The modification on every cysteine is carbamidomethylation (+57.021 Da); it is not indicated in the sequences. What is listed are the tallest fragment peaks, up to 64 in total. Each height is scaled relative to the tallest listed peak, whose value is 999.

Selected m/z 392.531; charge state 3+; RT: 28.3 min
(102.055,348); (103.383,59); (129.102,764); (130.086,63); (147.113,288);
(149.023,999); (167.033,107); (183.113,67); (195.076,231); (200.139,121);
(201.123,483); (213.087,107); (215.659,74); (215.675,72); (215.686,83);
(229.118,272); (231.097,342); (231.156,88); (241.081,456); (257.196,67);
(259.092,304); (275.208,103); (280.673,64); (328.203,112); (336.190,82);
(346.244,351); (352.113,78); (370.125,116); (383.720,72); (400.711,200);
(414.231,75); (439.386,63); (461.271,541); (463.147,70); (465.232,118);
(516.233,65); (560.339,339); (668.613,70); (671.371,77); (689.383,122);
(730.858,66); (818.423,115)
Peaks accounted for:
* 147.113 = y1 +K
* 275.208 = y2 +K
* 346.244 = y3 +A
* 461.271 = y4 +D
* 560.339 = y5 +V
* 280.673 = y5²⁺
* 689.383 = y6 +E
* 818.423 = y7 +E
* 229.118 = b2 +VE
* 129.102 = y1-H2O
* 130.086 = y1-NH3
* 257.196 = y2-H2O
* 671.371 = y6-H2O
* 336.190 = y6-H2O²⁺
* 400.711 = y7-H2O²⁺
* 465.232 = y8-H2O²⁺
* 201.123 = a2
* 414.231 = int VDAK
* 102.055 = immonium E
Suggested sequence: VEEEEVDAKK
Chance of being right: 0.99
Modifications: none
Elemental formula: C49H82N12O21
Share of listed intensity explained: 54%
Cleavages seen: 8 of 9
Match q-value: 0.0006
Taxon: Stylophora pistillata
Peptide ends: one end was not made by the enzyme

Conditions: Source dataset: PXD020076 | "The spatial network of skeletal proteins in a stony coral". The specimen is from Stylophora pistillata. Sample details: material: skeleton (cleaned skeletal powder); treatment: BS3 cross-linking; extract: EDTA-soluble skeletal organic matrix. Cleaved with trypsin. Which instrument? Q Exactive HF.